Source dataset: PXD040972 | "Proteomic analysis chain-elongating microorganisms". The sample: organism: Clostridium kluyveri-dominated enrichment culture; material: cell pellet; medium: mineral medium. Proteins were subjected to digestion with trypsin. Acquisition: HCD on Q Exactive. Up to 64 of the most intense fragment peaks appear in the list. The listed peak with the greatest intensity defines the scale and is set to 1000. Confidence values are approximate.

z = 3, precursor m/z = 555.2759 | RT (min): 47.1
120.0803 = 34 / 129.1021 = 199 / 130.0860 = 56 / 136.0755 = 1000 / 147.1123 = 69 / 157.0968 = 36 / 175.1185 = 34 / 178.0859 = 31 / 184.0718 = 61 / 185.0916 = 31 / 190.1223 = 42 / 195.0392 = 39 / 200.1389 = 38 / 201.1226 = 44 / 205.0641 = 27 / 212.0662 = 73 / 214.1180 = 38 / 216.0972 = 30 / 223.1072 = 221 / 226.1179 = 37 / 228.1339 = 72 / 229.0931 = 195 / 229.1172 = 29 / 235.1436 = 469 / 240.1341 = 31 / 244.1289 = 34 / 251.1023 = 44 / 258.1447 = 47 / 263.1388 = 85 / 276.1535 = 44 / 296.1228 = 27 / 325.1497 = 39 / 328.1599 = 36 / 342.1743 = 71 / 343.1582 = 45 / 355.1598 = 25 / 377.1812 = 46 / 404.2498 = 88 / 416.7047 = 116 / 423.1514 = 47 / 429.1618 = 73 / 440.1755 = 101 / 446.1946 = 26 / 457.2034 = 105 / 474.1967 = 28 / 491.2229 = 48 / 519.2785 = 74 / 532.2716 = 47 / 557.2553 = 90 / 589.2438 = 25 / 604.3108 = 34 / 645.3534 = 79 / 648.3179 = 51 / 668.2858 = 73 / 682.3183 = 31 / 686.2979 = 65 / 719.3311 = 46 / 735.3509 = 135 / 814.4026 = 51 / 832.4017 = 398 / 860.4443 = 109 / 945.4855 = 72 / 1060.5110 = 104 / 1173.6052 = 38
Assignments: 147.1123 y1 +K, 276.1535 y2 +E, 404.2498 y3 +K, 519.2785 y4 +D, 648.3179 y5 +E, 735.3509 y6 +S, 832.4017 y7 +P, 416.7047 y7++, 945.4855 y8 +L, 1060.5110 y9 +D, 1173.6052 y10 +L, 263.1388 b2 +YV, 377.1812 b3 +N, 491.2229 b4 +N, 604.3108 b5 +L, 719.3311 b6 +D, 129.1021 y1-H2O, 130.0860 y1-NH3, 258.1447 y2-H2O, 474.1967 b4-NH3, 814.4026 b7-H2O, 235.1436 a2, 157.0968 internal PS-CO, 185.0916 internal PS, 200.1389 internal NL-CO, 201.1226 internal LD-CO, 214.1180 internal VN, 228.1339 internal NL, 229.0931 internal NN, 229.1172 internal LD, 244.1289 internal DK, 328.1599 internal VNN, 342.1743 internal NNL, 343.1582 internal NLD, 429.1618 internal PSED, 457.2034 internal NNLD, 557.2553 internal PSEDK, 686.2979 internal PSEDKE, 136.0755 Y immonium
Peptide call: YVNNLDLPSEDKEK
Reliability: 99%
Modifications: none
Elemental formula: C72H114N18O27
Calculated mass: 1662.8101 Da
Matched intensity: 76%
Bonds covered: 12 of 13
Precursor neutral mass: 1662.806 Da
Order not fixed by the main ion series: Y1-V2